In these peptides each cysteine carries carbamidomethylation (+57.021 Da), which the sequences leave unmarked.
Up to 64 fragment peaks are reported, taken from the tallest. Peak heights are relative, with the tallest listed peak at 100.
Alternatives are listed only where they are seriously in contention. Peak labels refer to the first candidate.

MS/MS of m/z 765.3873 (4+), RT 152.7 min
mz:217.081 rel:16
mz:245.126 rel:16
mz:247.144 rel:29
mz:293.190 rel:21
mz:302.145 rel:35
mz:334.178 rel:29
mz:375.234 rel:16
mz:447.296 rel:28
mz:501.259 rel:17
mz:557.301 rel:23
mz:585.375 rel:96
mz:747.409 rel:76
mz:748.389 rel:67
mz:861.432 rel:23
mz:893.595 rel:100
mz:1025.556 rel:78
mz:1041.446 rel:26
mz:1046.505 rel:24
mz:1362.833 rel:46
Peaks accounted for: 375.234 (y(3)), 585.375 (y(5)), 293.190 (y(5)²⁺), 1025.556 (y(9)), 1041.446 (b(8))
Candidates:
1) MKWTDTYDIAAALYDKFPEVDPLTVR: possible

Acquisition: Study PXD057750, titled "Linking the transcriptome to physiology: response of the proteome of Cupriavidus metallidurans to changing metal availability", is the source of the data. Sample species: Cupriavidus metallidurans CH34. Experimental condition: medium: Tris-buffered mineral salt medium with sodium gluconate. The protease used was trypsin. Tandem mass spectra were obtained on Orbitrap Exploris 480 by means of HCD fragmentation.